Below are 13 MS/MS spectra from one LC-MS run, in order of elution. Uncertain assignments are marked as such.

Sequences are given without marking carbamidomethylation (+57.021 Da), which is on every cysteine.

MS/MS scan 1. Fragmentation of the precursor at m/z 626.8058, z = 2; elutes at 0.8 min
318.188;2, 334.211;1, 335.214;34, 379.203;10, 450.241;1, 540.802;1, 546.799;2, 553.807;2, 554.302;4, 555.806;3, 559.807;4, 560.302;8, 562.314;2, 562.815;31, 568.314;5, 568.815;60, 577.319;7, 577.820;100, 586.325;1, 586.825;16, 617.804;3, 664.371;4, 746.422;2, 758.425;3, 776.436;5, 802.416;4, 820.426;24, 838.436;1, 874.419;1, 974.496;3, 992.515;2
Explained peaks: 335.214 y3 +PGR(+6.02), 874.419 y8, 379.203 b3 +R(+6.02)TD, 450.241 b4 +A, 664.371 b6 +LT, 318.188 y3-NH3, 776.436 y8-H3PO4, 992.515 y10-H3PO4, 820.426 b8-H3PO4, 974.496 b10-H3PO4, 577.820 parent-H3PO4++, 617.804 parent-H2O++
Top hit: R(+6.02)TDALTSS(+79.97)PGR(+6.02), probability 80% or R(+6.02)TDALTS(+79.97)SPGR(+6.02), probability 10%

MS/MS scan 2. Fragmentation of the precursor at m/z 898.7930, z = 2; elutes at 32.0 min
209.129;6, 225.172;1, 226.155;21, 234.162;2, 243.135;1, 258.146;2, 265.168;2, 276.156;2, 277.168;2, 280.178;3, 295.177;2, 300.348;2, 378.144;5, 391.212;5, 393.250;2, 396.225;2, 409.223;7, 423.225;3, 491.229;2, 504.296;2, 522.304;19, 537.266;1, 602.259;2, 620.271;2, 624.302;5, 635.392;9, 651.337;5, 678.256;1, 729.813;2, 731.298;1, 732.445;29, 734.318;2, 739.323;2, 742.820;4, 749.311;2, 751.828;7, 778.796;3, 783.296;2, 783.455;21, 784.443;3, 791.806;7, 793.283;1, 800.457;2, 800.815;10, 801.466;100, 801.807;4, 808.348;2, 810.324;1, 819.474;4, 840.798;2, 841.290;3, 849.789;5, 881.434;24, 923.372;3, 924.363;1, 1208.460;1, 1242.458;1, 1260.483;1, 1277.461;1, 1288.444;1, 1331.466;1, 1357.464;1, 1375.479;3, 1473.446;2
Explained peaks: 276.156 y2 +EK, 423.225 y3 +F, 537.266 y4 +N, 624.302 y5 +S, 739.323 y6 +D, 226.155 b2 +KP, 258.146 y2-H2O, 808.348 y7-H3PO4, 923.372 y8-H3PO4, 1473.446 y12-H3PO4, 209.129 b2-NH3, 295.177 b3-H3PO4, 396.225 b4-H3PO4, 678.256 b6-H3PO4, 793.283 b7-H3PO4
Top hit: KPS(+79.97)TS(+79.97)DDS(+79.97)DSNFEK, probability 75% or KPST(+79.97)S(+79.97)DDS(+79.97)DSNFEK, probability 20%

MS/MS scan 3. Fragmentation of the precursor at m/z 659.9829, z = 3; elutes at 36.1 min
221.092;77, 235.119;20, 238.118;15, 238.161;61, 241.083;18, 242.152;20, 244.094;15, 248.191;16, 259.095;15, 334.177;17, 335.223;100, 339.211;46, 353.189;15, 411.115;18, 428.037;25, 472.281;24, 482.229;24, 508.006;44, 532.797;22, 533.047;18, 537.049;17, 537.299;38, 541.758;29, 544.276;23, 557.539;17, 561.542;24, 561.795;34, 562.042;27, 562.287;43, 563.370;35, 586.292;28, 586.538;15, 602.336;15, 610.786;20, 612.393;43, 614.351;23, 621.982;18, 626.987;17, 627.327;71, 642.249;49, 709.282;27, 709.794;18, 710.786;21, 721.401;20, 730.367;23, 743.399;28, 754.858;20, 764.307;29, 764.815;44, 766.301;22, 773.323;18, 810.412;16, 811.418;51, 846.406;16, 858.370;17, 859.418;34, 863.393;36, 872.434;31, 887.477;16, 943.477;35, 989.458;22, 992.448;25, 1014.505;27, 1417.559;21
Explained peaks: 238.161 y2 +GR(+6.02), 353.189 y3 +D, 482.229 y4 +E, 614.351 y5 +K(+4.03), 743.399 y6 +E, 872.434 y7 +E, 943.477 y8 +A, 1014.505 y9 +A, 754.858 y13++, 863.393 b7, 602.336 b6-H3PO4, 627.327 parent-H3PO4+++
Top hit: K(+4.03)GS(+79.97)ITEYTAAEEK(+4.03)EDGR(+6.02), probability 75% or K(+4.03)GSITEY(+79.97)TAAEEK(+4.03)EDGR(+6.02), probability 20%

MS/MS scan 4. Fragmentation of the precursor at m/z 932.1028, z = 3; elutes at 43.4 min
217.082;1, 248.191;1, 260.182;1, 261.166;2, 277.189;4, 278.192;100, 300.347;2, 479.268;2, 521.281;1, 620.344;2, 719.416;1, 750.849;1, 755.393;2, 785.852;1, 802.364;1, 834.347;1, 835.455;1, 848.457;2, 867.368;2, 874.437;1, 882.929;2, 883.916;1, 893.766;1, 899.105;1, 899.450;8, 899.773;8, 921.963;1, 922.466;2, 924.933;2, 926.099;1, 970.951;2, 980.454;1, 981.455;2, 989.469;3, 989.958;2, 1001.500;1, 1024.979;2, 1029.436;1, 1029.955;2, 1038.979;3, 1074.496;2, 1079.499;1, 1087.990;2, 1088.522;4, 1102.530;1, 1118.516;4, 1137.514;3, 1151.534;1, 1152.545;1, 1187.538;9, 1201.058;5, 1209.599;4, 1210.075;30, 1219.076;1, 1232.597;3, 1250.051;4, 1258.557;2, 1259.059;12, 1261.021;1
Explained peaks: 278.192 y2 +PR(+6.02), 521.281 y5 +GAD, 620.344 y6 +V, 719.416 y7 +V, 848.457 y8 +E, 755.393 y14++, 217.082 b2 +SE, 981.455 b9, 1118.516 b10 +H, 1087.990 b19++, 1137.514 b20++ +V, 1259.059 b23++ +GAD, 260.182 y2-H2O, 261.166 y2-NH3, 1187.538 b11-H3PO4, 924.933 b17-H3PO4++, 1029.436 b18-H2O++, 1088.522 b20-H3PO4++, 1152.545 b22-H3PO4++, 1210.075 b23-H3PO4++, 1250.051 b23-H2O++, 899.450 parent-H3PO4+++, 926.099 parent-H2O+++
Top hit: SESGTDLR(+6.02)EHS(+79.97)PSESEK(+4.03)EVVGADPR(+6.02), probability 85% or other, probability 15%

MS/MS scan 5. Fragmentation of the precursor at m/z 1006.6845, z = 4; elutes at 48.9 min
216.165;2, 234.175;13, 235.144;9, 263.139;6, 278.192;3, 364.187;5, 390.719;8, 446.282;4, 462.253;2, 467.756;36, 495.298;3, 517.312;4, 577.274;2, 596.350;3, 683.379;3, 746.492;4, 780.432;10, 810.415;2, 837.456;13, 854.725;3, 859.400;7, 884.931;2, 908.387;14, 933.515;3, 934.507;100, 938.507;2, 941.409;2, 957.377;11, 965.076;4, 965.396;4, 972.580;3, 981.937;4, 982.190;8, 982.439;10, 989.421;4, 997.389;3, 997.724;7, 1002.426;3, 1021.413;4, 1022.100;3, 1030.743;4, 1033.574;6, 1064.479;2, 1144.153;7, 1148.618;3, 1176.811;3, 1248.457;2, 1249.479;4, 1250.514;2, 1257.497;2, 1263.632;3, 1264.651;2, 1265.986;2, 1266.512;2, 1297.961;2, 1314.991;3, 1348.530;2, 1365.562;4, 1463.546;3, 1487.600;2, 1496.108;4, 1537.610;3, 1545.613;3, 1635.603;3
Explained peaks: 495.298 y5, 596.350 y6 +T, 683.379 y7 +S, 780.432 y8 +P, 390.719 y8++, 837.456 y9 +G, 934.507 y10 +P, 467.756 y10++, 1033.574 y11 +V, 1263.632 y13 +DD, 884.931 y17++, 1064.479 y20++ +EDD, 1176.811 y32+++, 263.139 b2 +YV, 364.187 b3 +T, 989.421 b8, 1348.530 b11 +DED, 1463.546 b12 +D, 1635.603 b14 +GD, 1314.991 b22++, 997.724 b25+++ +K(+4.03)DD, 1545.613 b26++ +V, 1030.743 b26+++, 1537.610 b14-H3PO4, 235.144 a2, 982.190 parent-H3PO4++++, 1002.426 parent-NH3++++, 216.165 internal-TK(+4.03)-H2O, 234.175 internal-TK(+4.03), 462.253 internal-K(+4.03)DDV, 982.439 parent-H3PO4++++ isotope
Top hit: YVTK(+4.03)PNS(+79.97)DDEDDGDEK(+4.03)EDDEEDK(+4.03)DDVPGPSTGGSLR(+6.02), probability 95%

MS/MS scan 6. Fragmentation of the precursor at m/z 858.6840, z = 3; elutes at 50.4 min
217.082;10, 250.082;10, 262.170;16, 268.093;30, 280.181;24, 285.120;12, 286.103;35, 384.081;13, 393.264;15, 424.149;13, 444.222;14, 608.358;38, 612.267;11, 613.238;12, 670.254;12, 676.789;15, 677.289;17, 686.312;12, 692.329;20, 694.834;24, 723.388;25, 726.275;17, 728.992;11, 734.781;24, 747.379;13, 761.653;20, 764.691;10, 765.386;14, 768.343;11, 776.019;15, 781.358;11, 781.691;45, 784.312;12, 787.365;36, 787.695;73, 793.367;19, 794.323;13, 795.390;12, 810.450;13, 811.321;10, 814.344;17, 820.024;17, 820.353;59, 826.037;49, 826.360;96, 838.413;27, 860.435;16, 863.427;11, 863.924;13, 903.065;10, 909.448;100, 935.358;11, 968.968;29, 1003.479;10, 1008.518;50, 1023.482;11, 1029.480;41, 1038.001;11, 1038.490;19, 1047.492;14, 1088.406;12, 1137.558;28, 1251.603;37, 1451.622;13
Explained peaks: 280.181 y2 +EK(+4.03), 393.264 y3 +L, 608.358 y5 +SQ, 723.388 y6 +D, 838.413 y7 +D, 909.448 y8 +A, 1008.518 y9 +V, 1137.558 y10 +E, 1251.603 y11 +N, 694.834 y12++ +H, 863.427 y15++ +HSL, 968.968 y17++ +PN, 384.081 b3 +S(+79.97)SE, 262.170 y2-H2O, 1003.479 y18-H3PO4++, 286.103 b3-H3PO4, 1088.406 b10-H3PO4, 613.238 b11-H3PO4++, 670.254 b12-H3PO4++, 734.781 b13-H3PO4++, 784.312 b14-H3PO4++, 217.082 internal-SE, 863.924 y15++ isotope
Top hit: S(+79.97)SESS(+79.97)PNHSLHNEVADDSQLEK(+4.03), probability 50% or SS(+79.97)ESS(+79.97)PNHSLHNEVADDSQLEK(+4.03), probability 40% or SSES(+79.97)S(+79.97)PNHSLHNEVADDSQLEK(+4.03), probability 5%

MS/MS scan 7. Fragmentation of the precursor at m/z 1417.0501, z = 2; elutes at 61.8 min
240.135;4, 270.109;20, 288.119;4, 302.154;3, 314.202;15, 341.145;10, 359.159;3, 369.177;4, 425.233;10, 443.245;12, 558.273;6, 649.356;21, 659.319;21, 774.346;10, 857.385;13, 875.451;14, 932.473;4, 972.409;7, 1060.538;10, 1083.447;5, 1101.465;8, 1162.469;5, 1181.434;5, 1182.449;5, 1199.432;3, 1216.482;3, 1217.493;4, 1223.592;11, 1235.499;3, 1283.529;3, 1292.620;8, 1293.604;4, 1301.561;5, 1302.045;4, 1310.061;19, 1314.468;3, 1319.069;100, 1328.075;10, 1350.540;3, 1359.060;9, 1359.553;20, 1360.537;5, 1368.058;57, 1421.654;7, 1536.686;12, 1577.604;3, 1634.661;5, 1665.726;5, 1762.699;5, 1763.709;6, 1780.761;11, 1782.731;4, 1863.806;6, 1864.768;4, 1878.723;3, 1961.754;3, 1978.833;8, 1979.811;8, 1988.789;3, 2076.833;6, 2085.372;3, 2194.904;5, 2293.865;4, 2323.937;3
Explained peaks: 314.202 y2 +YK(+4.03), 443.245 y3 +E, 558.273 y4 +D, 659.319 y5 +T, 774.346 y6 +D, 1199.432 y9 +EDT(+79.97), 1314.468 y10 +D, 302.154 b3 +GLM, 649.356 b7, 875.451 b9 +PE, 932.473 b10 +G, 1060.538 b11 +Q, 1223.592 b12 +Y, 1634.661 b15 +S(+79.97)ED, 1763.709 b16 +E, 1878.723 b17 +D, 425.233 y3-H2O, 857.385 y7-H3PO4, 972.409 y8-H3PO4, 1216.482 y10-H3PO4, 1217.493 y21-H3PO4++, 1292.620 b13-H3PO4, 1421.654 b14-H3PO4, 1536.686 b15-H3PO4, 1665.726 b16-H3PO4, 1780.761 b17-H3PO4, 1368.058 parent-H3PO4++
Top hit: GLMAGGR(+6.02)PEGQYS(+79.97)EDEDT(+79.97)DTDEYK(+4.03), probability 99%

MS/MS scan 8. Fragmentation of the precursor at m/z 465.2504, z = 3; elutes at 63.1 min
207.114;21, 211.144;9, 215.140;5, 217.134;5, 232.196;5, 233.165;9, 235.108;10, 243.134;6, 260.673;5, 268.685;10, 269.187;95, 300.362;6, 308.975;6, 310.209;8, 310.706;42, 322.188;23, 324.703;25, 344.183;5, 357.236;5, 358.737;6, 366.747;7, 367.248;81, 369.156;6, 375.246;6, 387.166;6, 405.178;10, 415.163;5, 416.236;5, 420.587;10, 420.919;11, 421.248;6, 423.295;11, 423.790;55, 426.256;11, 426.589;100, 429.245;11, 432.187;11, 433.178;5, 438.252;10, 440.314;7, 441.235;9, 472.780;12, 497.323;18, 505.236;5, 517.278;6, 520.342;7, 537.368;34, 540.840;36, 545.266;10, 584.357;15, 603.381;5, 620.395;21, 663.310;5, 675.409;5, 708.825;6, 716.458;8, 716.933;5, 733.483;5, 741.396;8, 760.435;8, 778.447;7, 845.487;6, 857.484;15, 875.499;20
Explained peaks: 440.314 y3 +PR(+6.02)R(+6.02), 537.368 y4 +P, 269.187 y4++, 416.236 y6++ +LT(+79.97), 472.780 y7++ +I, 520.342 y4-NH3, 260.673 y4-NH3++, 310.706 y5-H3PO4++, 733.483 y6-H3PO4, 367.248 y6-H3PO4++, 423.790 y7-H3PO4++, 497.323 y8-H3PO4++, 540.840 y9-H3PO4++, 584.357 y10-H3PO4++, 432.187 b4-H2O, 207.114 internal-SF-CO, 235.108 internal-SF, 357.236 internal-PPR(+6.02)
Top hit: QSSFILT(+79.97)PPR(+6.02)R(+6.02), probability 99%

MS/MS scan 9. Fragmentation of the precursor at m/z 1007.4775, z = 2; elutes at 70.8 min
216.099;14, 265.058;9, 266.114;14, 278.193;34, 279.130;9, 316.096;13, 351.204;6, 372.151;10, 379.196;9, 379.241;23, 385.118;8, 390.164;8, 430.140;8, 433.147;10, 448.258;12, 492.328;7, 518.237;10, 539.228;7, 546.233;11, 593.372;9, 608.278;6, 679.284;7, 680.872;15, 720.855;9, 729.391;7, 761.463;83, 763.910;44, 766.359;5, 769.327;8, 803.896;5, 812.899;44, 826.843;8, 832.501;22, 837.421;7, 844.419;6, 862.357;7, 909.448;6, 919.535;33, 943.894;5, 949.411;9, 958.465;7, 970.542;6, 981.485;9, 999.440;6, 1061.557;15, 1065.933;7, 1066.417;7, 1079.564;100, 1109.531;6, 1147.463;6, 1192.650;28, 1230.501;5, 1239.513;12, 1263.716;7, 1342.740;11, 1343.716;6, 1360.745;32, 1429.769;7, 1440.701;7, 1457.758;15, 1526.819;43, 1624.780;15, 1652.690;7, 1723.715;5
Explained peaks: 278.193 y2 +PR(+6.02), 379.241 y3 +T, 492.328 y4 +L, 593.372 y5 +T, 761.463 y7 +PA, 832.501 y8 +A, 919.535 y9 +S, 1079.564 y10 +C, 1192.650 y11 +I, 1360.745 y13 +PA, 680.872 y13++, 1624.780 y15 +PS(+79.97), 812.899 y15++, 390.164 b4, 1061.557 y10-H2O, 1342.740 y13-H2O, 1343.716 y13-NH3, 1429.769 y14-H3PO4, 1526.819 y15-H3PO4, 763.910 y15-H3PO4++, 803.896 y15-H2O++, 372.151 b4-H2O, 837.421 b9-H3PO4, 216.099 internal-SQ, 265.058 internal-PS(+79.97), 433.147 internal-PS(+79.97)PA, 546.233 internal-PS(+79.97)PAI
Top hit: SSSQPS(+79.97)PAICSAPATLTPR(+6.02), probability 99%

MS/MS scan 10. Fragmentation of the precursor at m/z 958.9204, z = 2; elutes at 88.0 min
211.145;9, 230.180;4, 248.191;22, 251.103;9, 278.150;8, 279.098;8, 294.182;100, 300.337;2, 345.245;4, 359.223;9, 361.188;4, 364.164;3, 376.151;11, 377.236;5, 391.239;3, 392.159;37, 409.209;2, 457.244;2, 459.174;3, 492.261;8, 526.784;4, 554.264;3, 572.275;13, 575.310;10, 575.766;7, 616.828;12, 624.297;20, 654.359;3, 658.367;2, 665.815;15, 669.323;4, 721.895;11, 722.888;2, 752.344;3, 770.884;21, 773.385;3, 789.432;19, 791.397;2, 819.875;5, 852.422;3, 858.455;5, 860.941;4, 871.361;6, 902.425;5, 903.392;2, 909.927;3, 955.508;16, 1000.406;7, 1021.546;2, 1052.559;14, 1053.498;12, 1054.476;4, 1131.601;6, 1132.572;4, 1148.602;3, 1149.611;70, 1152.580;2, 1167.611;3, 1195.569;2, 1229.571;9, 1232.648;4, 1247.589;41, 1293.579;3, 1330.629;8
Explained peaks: 248.191 y2 +PK(+4.03), 377.236 y3 +E, 492.261 y4 +D, 789.432 y7 +PTV, 575.766 y10++ +PPS(+79.97), 1247.589 y11 +P, 624.297 y11++, 819.875 y14++ +PLT(+79.97), 279.098 b2 +DY, 376.151 b3 +P, 230.180 y2-H2O, 359.223 y3-H2O, 858.455 y8-H3PO4, 955.508 y9-H3PO4, 1052.559 y10-H3PO4, 526.784 y10-H3PO4++, 1149.611 y11-H3PO4, 1229.571 y11-H2O, 575.310 y11-H3PO4++, 1330.629 y12-H3PO4, 665.815 y12-H3PO4++, 770.884 y14-H3PO4++, 852.422 y15-H3PO4++, 572.275 b5-H3PO4, 669.323 b6-H3PO4, 251.103 a2, 909.927 parent-H3PO4++, 211.145 internal-PL, 392.159 internal-PLT(+79.97)
Top hit: DYPLT(+79.97)PPPS(+79.97)PTVDEPK(+4.03), probability 99%

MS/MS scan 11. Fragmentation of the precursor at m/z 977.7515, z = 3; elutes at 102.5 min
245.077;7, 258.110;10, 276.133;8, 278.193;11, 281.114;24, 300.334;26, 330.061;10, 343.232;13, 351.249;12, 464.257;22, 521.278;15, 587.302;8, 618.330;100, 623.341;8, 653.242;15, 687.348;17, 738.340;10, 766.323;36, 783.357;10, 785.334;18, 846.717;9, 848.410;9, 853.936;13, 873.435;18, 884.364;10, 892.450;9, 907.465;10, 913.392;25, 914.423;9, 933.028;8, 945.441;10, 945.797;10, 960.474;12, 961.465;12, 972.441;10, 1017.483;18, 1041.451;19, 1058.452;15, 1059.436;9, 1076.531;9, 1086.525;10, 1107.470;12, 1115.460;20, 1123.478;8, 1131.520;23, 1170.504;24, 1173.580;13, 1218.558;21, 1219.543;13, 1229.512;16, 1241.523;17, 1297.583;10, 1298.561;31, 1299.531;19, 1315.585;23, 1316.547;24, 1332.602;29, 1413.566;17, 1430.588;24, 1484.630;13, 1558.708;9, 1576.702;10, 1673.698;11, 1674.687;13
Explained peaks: 464.257 y4, 521.278 y5 +G, 618.330 y6 +P, 785.334 y7 +S(+79.97), 1058.452 y9 +SW, 1115.460 y10 +G, 1229.512 y11 +N, 1316.547 y12 +S, 1430.588 y13 +N, 1673.698 y15 +GW, 783.357 b6, 1315.585 b11, 687.348 y7-H3PO4, 873.435 y8-H3PO4, 960.474 y9-H3PO4, 1017.483 y10-H3PO4, 1131.520 y11-H3PO4, 1218.558 y12-H3PO4, 1299.531 y12-NH3, 1332.602 y13-H3PO4, 1413.566 y13-NH3, 653.242 b5-NH3, 766.323 b6-NH3, 913.392 b7-NH3, 1041.451 b8-NH3, 1170.504 b9-NH3, 1241.523 b10-NH3, 1297.583 b11-H2O, 1298.561 b11-NH3, 1484.630 b12-NH3, 258.110 internal-QE, 1674.687 y15 isotope
Top hit: QR(+6.02)S(+79.97)PDIFQEAGWNSNGSWS(+79.97)PGPGER(+6.02), probability 99%

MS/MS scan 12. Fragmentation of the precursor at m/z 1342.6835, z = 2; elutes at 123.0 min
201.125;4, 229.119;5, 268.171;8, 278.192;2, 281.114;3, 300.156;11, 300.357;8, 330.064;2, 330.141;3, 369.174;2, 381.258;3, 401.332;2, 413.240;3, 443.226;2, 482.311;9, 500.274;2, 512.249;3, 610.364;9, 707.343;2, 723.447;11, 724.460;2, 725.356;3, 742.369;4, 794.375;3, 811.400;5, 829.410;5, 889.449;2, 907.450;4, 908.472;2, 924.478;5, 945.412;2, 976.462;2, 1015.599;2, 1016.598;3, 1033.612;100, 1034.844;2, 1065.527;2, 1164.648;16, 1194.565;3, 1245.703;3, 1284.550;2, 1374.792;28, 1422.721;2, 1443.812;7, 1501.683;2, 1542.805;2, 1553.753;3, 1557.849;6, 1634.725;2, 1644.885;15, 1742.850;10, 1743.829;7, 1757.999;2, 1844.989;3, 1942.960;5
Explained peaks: 268.171 y2 +SR(+6.02), 381.258 y3 +L, 482.311 y4 +T, 610.364 y5 +Q, 723.447 y6 +L, 1033.612 y9 +PNV, 1164.648 y10 +M, 1374.792 y12 +PL, 1742.850 y15 +SNS(+79.97), 1942.960 y17 +SI, 229.119 b2 +DL, 300.156 b3 +A, 413.240 b4 +L, 500.274 b5 +S, 742.369 b7 +NQ, 829.410 b8 +S, 1015.599 y9-H2O, 1016.598 y9-NH3, 1443.812 y13-H3PO4, 1557.849 y14-H3PO4, 1644.885 y15-H3PO4, 1844.989 y17-H3PO4, 725.356 b7-NH3, 811.400 b8-H2O, 924.478 b9-H2O, 1422.721 b14-H3PO4, 1553.753 b15-H3PO4, 1634.725 b15-NH3, 201.125 a2, 330.141 internal-SNQ, 443.226 internal-LSNQ
Top hit: DLALSNQSISNS(+79.97)PLMPNVLQTLSR(+6.02), probability 99%

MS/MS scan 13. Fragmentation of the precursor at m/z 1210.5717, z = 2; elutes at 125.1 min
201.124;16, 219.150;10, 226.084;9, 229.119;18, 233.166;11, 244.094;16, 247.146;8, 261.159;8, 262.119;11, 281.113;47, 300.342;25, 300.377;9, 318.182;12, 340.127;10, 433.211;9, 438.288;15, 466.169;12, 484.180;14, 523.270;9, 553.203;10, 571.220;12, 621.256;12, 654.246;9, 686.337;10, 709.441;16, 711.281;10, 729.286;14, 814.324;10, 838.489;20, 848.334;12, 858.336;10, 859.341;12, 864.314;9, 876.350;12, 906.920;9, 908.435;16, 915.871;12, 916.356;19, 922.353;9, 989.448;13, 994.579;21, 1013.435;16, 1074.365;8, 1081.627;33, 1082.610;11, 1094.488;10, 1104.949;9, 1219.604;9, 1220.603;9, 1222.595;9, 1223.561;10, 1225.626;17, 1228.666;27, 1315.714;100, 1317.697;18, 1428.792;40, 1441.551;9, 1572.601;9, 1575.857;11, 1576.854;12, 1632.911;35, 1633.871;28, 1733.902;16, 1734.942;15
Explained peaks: 438.288 y4, 709.441 y7 +SAL, 838.489 y8 +E, 994.579 y10 +GV, 1228.666 y12 +FS, 1315.714 y13 +S, 1428.792 y14 +I, 1575.857 y15 +F, 1632.911 y16 +G, 1733.902 y17 +T, 244.094 b3-H3PO4, 1094.488 b12-H3PO4, 318.182 internal-GFI, 1576.854 y15 isotope
Top hit: S(+79.97)SSNSGSTGFISFSGVESALSSLK(+4.03), probability 40% or SSSNSGS(+79.97)TGFISFSGVESALSSLK(+4.03), probability 15% or SSS(+79.97)NSGSTGFISFSGVESALSSLK(+4.03), probability 10% or SSSNS(+79.97)GSTGFISFSGVESALSSLK(+4.03), probability 10% or other, probability 25%

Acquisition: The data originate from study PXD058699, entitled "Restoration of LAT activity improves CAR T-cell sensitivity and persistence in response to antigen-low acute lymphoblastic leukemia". Sample species: Homo sapiens. Experimental condition: strain: Jurkat (CD22BBz CAR clone) co-incubated with NALM6; material: cells; time: 15 min co-incubation; extract: phosphopeptides (TiO2 and Fe-NTA enrichment); fraction: high pH fraction 6. Cleaved with trypsin. MS2 spectra: HCD, acquired on Q Exactive HF-X.